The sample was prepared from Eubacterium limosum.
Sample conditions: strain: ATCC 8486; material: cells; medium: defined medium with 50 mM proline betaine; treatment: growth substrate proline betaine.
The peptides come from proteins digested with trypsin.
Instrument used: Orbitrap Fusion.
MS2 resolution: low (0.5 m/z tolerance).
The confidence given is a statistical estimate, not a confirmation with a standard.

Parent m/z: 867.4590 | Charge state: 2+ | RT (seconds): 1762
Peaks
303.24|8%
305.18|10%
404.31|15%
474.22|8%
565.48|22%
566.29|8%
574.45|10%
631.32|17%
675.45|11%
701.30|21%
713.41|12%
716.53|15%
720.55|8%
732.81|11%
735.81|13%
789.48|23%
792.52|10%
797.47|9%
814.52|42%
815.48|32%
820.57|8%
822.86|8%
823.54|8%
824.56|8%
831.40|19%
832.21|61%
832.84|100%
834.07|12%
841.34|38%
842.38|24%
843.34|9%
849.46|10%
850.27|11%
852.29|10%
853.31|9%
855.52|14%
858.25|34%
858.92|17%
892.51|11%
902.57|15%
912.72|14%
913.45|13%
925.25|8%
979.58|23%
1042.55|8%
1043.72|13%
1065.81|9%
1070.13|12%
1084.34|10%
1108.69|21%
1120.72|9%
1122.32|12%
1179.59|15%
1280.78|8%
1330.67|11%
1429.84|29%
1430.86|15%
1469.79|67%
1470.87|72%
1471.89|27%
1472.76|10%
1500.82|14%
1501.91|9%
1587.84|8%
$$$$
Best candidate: GLTVALAESC(cam)TGGLVASK
Confidence: confident
Could also be: -
Modified residues: carbamidomethylation on C10
Elemental formula: C73H128N20O26S
Explained intensity: 21%
Bonds covered: 10 of 17
Residues the ladder does not order: G1-L6, C10-T11, G13-L14
Annotation: {"y3 +ASK": 305.18, "y4 +V": 404.31, "y6 +GL": 574.45, "y7 +G": 631.32, "y9 +C(cam)T": 892.51, "y10 +S": 979.58, "y11 +E": 1108.69, "y12 +A": 1179.59, "b14": 1330.67, "b15 +V": 1429.84, "b16 +A": 1500.82, "b17 +S": 1587.84, "b9-H2O": 824.56, "prec-H2O^2": 858.25, "b15+i": 1430.86, "b16+i": 1501.91}